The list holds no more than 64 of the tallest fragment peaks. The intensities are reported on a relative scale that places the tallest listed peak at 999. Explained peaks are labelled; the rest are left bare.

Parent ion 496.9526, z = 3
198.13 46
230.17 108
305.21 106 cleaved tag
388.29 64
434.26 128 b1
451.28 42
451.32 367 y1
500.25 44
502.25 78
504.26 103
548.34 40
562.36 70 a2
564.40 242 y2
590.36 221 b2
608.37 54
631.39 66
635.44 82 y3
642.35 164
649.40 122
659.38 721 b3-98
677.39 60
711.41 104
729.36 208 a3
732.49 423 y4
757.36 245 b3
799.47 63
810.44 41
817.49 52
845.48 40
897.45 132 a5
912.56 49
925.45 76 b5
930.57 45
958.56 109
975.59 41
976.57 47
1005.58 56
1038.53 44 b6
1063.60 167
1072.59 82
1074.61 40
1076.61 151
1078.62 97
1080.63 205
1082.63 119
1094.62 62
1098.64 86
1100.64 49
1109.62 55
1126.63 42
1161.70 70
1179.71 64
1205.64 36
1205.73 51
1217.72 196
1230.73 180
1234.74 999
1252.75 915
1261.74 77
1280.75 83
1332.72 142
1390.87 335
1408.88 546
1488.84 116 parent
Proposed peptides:
1. [TMTpro]-ERS[Phospho]PALK[TMTpro]: confident
Modifications: a TMTpro tag on the N-terminus, phosphorylation on S3 and a TMTpro tag on K7
Formula: C50[13C]14H112N13[15N]4O20P
Calculated mass: 1487.8358 Da
Error: +0.1 ppm
Explained intensity: 33%
Backbone bonds with an ion: 6 of 6
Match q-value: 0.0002
Protein match: Thyroid hormone receptor-associated protein 3 (Thrap3, Q569Z6)
Neutral mass: 1487.836 Da

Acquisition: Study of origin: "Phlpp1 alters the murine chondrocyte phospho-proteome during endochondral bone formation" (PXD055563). Taxonomy: Mus musculus. Recorded for this sample: material: chondrocytes; extract: phosphopeptide enriched (Fe-NTA); fraction: 09. Protein digestion was performed with trypsin. Note that the instrument was Orbitrap Fusion Lumos.